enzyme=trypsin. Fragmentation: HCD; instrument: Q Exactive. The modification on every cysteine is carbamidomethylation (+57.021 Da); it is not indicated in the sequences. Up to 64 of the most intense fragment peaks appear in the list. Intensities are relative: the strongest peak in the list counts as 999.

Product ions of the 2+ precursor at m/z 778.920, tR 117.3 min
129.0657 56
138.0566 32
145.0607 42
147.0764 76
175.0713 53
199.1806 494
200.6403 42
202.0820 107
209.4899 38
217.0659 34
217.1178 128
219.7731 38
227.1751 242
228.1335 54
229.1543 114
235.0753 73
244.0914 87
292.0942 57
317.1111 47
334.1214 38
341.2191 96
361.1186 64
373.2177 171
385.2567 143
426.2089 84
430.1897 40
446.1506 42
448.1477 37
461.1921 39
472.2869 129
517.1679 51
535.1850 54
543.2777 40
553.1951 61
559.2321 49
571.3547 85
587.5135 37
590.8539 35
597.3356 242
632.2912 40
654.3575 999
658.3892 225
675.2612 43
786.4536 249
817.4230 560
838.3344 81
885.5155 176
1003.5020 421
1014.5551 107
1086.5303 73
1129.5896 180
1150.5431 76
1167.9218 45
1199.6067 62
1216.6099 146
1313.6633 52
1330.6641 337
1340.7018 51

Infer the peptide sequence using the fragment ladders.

The precursor ion at m/z 778.920 carries charge 2+, so its neutral mass is 1555.825 Da.

Reading the y ions from the C-terminus, with water plus a proton (19.018) as the start:
y2 217.1178: +198.1000 = possibly P + T (order not shown)
y3 373.2177: +156.0999 = R
y4 472.2869: +99.0692 = V
y5 571.3547: +99.0678 = V
y6 658.3892: +87.0345 = S
y7 786.4536: +128.0644 = Q
y8 885.5155: +99.0619 = V
y9 1014.5551: +129.0396 = E
y10 1129.5896: +115.0345 = D
y11 1216.6099: +87.0203 = S
y12 1330.6641: +114.0542 = N
Remaining mass between the last y ion and MH+: 226.17 = a mass that would fit L/I + L/I

Here is the b series, read from the N-terminus and starting from a proton (1.007):
b2 227.1751: +226.1678 = a mass that would fit L/I + L/I
b3 341.2191: +114.0440 = N
b5 543.2777: +202.0586 = possibly A + M, or D + S (order not shown)
b(n) 1340.7018: +797.4241 = an unassigned stretch
Last b ion to MH+ minus water: 198.12 = possibly P + T, or V + V (order not shown)

What the steps support is (226.1678 Da)NSDEVQSVVR(198.1000 Da); they leave the rest open.

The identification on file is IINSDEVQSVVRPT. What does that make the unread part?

II accounts for the 226.1678 gap (calc. 226.168).
PT accounts for the 198.1000 gap (calc. 198.100).
The peptide's calculated mass is 1555.821 Da.

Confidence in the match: 99%
Annotation:
* 217.1178 = y(2)
* 373.2177 = y(3)
* 472.2869 = y(4)
* 571.3547 = y(5)
* 658.3892 = y(6)
* 786.4536 = y(7)
* 885.5155 = y(8)
* 1014.5551 = y(9)
* 1129.5896 = y(10)
* 1216.6099 = y(11)
* 1330.6641 = y(12)
* 227.1751 = b(2)
* 341.2191 = b(3)
* 543.2777 = b(5)
* 1340.7018 = b(12)
* 1199.6067 = y(11)-NH3
* 199.1806 = a(2)
* 202.0820 = NS internal
* 228.1335 = IN internal
* 317.1111 = NSD internal
* 430.1897 = INSD internal
* 446.1506 = NSDE internal